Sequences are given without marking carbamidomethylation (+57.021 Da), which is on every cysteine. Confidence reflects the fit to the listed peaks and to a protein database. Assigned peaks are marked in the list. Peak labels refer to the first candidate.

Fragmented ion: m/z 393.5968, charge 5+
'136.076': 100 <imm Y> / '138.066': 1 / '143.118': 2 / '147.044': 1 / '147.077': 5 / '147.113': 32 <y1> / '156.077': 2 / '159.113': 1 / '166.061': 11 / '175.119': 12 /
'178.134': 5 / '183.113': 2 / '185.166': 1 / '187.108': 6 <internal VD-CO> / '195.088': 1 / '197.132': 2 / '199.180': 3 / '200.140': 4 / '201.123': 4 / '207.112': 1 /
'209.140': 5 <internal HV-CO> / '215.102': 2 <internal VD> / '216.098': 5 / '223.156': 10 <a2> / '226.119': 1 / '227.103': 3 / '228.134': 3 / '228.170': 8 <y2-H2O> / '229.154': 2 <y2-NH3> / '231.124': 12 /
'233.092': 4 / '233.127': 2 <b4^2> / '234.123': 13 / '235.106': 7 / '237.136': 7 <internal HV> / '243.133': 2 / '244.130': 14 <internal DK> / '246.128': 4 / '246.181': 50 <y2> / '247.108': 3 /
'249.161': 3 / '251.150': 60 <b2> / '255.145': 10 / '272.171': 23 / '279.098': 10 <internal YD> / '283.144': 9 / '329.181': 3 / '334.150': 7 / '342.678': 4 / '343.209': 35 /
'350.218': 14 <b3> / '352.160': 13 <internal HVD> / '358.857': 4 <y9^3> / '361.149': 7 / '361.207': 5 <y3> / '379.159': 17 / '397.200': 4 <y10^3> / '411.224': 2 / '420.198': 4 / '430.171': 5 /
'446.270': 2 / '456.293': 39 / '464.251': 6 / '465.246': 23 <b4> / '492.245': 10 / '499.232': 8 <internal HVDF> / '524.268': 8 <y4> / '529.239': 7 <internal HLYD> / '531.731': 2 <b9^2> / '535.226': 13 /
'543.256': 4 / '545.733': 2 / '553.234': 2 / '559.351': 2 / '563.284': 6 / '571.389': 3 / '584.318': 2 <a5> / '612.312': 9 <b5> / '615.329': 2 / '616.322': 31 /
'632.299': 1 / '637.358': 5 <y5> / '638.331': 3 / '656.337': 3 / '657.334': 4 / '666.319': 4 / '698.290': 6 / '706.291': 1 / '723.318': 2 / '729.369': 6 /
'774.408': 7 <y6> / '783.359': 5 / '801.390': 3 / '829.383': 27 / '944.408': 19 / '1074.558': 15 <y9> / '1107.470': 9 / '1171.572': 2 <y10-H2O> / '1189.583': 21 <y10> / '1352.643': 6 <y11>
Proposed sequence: LHVDFYDGDKHLYDVK 0.99
Monoisotopic mass: 1962.9476 Da
Error: +0.0 ppm
Observed mass: 1962.948 Da
Order not shown by the fragments: L1-H2, G8-D9

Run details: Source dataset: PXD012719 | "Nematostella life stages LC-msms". Sampled organism(s): Nematostella vectensis. Digestion was done with trypsin. MS instrument: Q Exactive. The software merged each recognised isotope cluster into one peak at charge 1.